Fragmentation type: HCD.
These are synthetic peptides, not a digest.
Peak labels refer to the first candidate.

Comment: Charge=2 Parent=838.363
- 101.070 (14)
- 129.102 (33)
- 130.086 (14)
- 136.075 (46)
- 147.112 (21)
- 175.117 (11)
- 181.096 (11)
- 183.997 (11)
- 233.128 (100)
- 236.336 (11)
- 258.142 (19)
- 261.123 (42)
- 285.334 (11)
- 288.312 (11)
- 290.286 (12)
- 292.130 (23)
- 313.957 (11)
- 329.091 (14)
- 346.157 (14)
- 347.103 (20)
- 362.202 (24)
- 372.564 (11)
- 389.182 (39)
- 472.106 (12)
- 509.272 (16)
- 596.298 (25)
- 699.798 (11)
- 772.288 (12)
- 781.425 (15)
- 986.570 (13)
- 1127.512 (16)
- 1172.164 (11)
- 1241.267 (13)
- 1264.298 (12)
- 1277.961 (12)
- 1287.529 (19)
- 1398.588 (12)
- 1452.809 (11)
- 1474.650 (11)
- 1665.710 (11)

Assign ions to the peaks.
147.112 y1 | 362.202 y3 | 509.272 y4 | 596.298 y5 | 781.425 y7 | 1127.512 y10 | 1287.529 y11 | 261.123 b2 | 389.182 b3 | 129.102 y1-H2O | 130.086 y1-NH3 | 258.142 y2-NH3 | 1398.588 y12-NH3 | 699.798 y12-NH3(2+) | 233.128 a2 | 292.130 YQ internal | 329.091 C(cam)GE-H2O internal | 347.103 C(cam)GE internal | 101.070 Imm-Q | 136.075 Imm-Y

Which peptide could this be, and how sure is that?
PYQC(cam)GEC(cam)GKSFSQK (prob. 0.99)

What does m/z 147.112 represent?
m/z 147.112 is y1: the last residue (K), charge 1+.